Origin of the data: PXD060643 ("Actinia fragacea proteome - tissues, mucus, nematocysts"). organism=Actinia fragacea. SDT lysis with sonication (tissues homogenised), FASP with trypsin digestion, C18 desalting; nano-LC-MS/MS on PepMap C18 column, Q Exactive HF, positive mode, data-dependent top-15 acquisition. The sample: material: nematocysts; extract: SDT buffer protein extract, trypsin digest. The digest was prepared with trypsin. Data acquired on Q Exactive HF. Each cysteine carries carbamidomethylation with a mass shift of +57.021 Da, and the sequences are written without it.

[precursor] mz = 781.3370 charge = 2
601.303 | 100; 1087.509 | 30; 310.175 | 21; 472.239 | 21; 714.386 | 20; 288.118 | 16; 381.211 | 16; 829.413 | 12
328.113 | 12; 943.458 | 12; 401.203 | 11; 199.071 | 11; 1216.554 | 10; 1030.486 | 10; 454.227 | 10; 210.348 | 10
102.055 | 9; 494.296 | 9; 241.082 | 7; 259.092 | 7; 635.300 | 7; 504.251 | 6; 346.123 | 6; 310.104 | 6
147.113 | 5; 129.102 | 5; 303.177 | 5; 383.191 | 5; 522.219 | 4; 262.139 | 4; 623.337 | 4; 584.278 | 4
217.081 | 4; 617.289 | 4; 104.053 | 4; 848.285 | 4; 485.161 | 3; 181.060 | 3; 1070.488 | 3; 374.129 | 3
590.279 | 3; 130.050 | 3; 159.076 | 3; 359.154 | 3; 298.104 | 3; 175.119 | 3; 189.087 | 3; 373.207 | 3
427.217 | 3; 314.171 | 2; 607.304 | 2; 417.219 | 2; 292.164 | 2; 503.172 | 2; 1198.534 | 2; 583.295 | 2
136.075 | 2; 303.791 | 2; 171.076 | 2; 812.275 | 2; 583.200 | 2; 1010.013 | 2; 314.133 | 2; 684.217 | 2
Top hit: ESEEGSNDLPSNQR, 0.99
Modified residues: none; Precursor mass error: -3.7 ppm; Share of listed intensity explained: 57%; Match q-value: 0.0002
Peak assignments: 601.30 y5+, 1087.51 y10+, 714.39 y6+, 829.41 y7+, 328.11 b3-H2O+, 943.46 y8+, 199.07 b2-H2O+, 1216.55 y11+, 1030.49 y9+, 102.06 a1+, 241.08 internal-EE-H2O, 259.09 internal-EE, 504.25 y4+, 346.12 b3+, 303.18 y2+, 584.28 y5-NH3+, 217.08 b2+, 848.29 b8+, 1070.49 y10-NH3+, 374.13 internal-GSND, 175.12 y1+, 189.09 a2+, 417.22 y3+, 1198.53 y11-H2O+, 583.30 y5-H2O+